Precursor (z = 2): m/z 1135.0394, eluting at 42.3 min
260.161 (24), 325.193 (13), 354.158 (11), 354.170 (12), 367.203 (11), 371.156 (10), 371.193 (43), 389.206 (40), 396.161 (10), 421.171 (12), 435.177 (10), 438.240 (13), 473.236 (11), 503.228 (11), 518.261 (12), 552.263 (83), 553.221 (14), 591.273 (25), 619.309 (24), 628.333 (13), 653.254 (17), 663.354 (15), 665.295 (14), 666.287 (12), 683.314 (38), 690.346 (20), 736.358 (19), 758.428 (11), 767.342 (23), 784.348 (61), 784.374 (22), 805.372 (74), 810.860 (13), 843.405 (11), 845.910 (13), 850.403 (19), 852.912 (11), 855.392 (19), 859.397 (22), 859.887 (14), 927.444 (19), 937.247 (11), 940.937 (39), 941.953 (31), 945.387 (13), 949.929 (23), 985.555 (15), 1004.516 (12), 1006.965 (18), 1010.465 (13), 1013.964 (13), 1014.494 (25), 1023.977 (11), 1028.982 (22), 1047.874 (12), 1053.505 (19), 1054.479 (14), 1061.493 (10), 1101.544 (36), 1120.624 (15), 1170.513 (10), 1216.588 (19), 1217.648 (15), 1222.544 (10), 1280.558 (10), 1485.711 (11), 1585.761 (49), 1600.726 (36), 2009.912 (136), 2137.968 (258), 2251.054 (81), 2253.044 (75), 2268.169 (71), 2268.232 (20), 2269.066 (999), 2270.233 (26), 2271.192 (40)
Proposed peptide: VDGVFTADPAKDPTATMYEQL (prob. 99%)
Modifications: none; Error: +1.0 ppm; Share of listed intensity explained: 68%; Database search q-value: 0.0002; From protein: Uridylate kinase (pyrH, P0A7F1); Species: Escherichia coli
Peak labels: y2 at 260.161, y3 at 389.206, y4 at 552.263, y5 at 683.314, y6 at 784.348, y7 at 855.392, y9 at 1053.505, y17^2 at 949.929, b4 at 371.193, b5 at 518.261, b6 at 619.309, b7 at 690.346, b8 at 805.372, b11 at 1101.544, b12 at 1216.588, b15 at 1485.711, b17^2 at 859.397, b18^2 at 940.937, b19 at 2009.912, b20 at 2137.968, y5-H2O at 665.295, y5-NH3 at 666.287, y6-NH3 at 767.342, b17-H2O^2 at 850.403, prec at 2269.066, int TMY at 396.161, int YEQ at 421.171

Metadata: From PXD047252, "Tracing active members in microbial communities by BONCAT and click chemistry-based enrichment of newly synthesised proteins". Species in the dataset: Saccharomyces cerevisiae and Escherichia coli str. K-12 substr. W3110. The study develops a workflow to enrich newly synthesised proteins labelled by BONCAT (azidohomoalanine) using click chemistry and streptavidin affinity capture for metaproteomics. It was tested on a mixture of AHA-labelled E. coli shifted from glucose to lactose and unlabelled yeast. It was then applied to a laboratory biogas reactor community shifted from glucose to ethanol. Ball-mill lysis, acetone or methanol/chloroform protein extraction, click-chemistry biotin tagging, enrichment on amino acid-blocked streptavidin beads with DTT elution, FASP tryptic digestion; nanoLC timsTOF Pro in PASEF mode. Recorded for this sample: extract: newly synthesised protein eluate (amino acid-blocked streptavidin beads). Digestion enzyme: trypsin. Tandem mass spectra were obtained on Bruker Daltonics timsTOF series.